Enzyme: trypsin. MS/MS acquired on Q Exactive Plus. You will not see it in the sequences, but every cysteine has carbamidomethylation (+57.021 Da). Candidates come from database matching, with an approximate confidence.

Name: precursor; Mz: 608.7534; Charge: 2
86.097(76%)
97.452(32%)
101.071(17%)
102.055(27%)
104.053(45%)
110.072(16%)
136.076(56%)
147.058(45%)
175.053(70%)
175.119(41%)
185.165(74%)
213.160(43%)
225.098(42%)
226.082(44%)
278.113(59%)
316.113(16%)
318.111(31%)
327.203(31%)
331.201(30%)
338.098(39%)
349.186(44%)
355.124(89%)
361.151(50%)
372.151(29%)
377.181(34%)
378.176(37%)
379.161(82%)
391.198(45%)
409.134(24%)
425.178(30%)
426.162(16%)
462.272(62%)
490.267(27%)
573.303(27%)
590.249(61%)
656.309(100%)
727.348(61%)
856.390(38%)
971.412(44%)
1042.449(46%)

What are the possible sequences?
[Carbamyl]-MADEAGSEAHR (fairly high, 90%)

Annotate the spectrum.
imm E = 102.055; imm M = 104.053; imm H = 110.072; a1+ = 147.058; b1+ = 175.053; y1+ = 175.119; int ADE = 316.113; int SEAH = 425.178; y6+ = 656.309; y7+ = 727.348; y8+ = 856.390; y9+ = 971.412; y10+ = 1042.449

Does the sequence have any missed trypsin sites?
None present.